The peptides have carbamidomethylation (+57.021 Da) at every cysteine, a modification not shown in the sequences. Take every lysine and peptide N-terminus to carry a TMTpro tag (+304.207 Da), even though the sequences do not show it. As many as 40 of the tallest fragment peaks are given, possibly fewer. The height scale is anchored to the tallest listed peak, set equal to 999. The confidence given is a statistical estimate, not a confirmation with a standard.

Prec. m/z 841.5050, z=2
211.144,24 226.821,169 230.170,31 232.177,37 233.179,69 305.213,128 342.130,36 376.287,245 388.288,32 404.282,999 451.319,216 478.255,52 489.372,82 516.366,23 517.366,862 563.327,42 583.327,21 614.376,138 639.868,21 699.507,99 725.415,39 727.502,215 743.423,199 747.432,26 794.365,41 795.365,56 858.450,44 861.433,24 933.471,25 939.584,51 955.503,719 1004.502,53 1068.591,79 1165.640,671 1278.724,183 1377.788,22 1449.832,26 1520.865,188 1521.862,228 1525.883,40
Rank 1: VIPLPDEYK [confident, 99%]
PTMs: only the fixed ones | Monoisotopic mass: 1680.9948 Da | Error: +0.4 ppm | Explained intensity: 82% | Bond coverage: 8 of 8 | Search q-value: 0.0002 | Observed mass: 1680.995 Da | Residues the ladder does not order: none
Labelled peaks:
211.144,24 [internal-IP] 226.821,169 [?] 230.170,31 [?] 232.177,37 [?] 233.179,69 [?] 305.213,128 [cleaved tag] 342.130,36 [internal-PDE] 376.287,245 [a1] 388.288,32 [?] 404.282,999 [b1] 451.319,216 [y1] 478.255,52 [y5(2+)] 489.372,82 [a2] 516.366,23 [?] 517.366,862 [b2] 563.327,42 [?] 583.327,21 [y7(2+)] 614.376,138 [y2] 639.868,21 [y8(2+)] 699.507,99 [a4] 725.415,39 [y3-18] 727.502,215 [b4] 743.423,199 [y3] 747.432,26 [?] 794.365,41 [?] 795.365,56 [?] 858.450,44 [y4] 861.433,24 [?] 933.471,25 [?] 939.584,51 [b6] 955.503,719 [y5] 1004.502,53 [?] 1068.591,79 [y6] 1165.640,671 [y7] 1278.724,183 [y8] 1377.788,22 [?] 1449.832,26 [?] 1520.865,188 [?] 1521.862,228 [?] 1525.883,40 [?]

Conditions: Digestion protease: trypsin. The instrument used was Orbitrap Fusion Lumos.